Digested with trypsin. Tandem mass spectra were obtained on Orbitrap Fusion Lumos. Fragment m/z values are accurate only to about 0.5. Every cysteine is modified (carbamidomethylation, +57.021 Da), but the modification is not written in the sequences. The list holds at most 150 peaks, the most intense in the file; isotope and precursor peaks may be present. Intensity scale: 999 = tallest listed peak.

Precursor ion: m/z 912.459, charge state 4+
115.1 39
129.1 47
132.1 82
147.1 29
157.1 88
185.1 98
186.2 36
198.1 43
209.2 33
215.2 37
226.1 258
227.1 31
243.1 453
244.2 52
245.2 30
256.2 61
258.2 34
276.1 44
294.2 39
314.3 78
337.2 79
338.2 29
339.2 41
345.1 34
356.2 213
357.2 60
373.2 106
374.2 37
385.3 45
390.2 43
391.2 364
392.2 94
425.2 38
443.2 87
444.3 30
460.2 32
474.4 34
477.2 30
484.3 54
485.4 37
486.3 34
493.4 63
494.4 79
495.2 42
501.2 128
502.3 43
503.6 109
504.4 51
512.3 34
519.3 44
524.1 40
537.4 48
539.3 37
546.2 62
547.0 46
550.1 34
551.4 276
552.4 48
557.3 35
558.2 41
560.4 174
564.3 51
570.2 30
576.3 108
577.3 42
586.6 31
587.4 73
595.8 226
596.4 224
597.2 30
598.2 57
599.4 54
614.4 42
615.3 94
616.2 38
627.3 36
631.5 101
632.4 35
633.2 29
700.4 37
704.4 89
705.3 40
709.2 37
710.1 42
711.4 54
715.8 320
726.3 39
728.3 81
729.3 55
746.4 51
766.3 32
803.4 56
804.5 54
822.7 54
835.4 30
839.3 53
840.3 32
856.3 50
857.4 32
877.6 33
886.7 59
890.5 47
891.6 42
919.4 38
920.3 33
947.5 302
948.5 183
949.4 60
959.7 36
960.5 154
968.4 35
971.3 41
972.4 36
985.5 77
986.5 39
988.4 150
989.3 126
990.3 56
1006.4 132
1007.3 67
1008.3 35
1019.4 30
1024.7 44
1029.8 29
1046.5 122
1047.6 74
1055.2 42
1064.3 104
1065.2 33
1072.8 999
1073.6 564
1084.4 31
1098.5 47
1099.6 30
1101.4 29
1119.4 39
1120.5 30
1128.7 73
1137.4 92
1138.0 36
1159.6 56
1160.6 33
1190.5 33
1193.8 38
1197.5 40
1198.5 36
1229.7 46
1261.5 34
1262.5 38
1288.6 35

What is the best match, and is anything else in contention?
NQLSSNCDSIAALEPQFQNLQELVGSVQGKPFK (99%)

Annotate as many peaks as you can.
y1 = 147.1; y2 = 294.2; y3 = 391.2; y4 = 519.3; y5 = 576.3; y6 = 704.4; y7 = 803.4; y8 = 890.5; y9 = 947.5; y10 = 1046.5; y11 = 1159.6; y17²⁺ = 960.5; y19²⁺ = 1072.8; y19³⁺ = 715.8; y20²⁺ = 1137.4; b2 = 243.1; b3 = 356.2; b4 = 443.2; b8 = 919.4; b9 = 1006.4; b10 = 1119.4; b10²⁺ = 560.4; b11 = 1190.5; b11²⁺ = 595.8; b12 = 1261.5; b12²⁺ = 631.5; y3-H2O = 373.2; y4-H2O = 501.2; b2-NH3 = 226.1; b4-H2O = 425.2; b5-H2O = 512.3; b9-H2O = 988.4; b3+i = 357.2; y3+i = 392.2; b4+i = 444.3; y5+i = 577.3; y6+i = 705.3; y9+i = 948.5; b9+i = 1007.3; y10+i = 1047.6; b10+i = 1120.5; y11+i = 1160.6

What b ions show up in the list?
b2, b3, b4, b8, b9, b10, b11 and b12.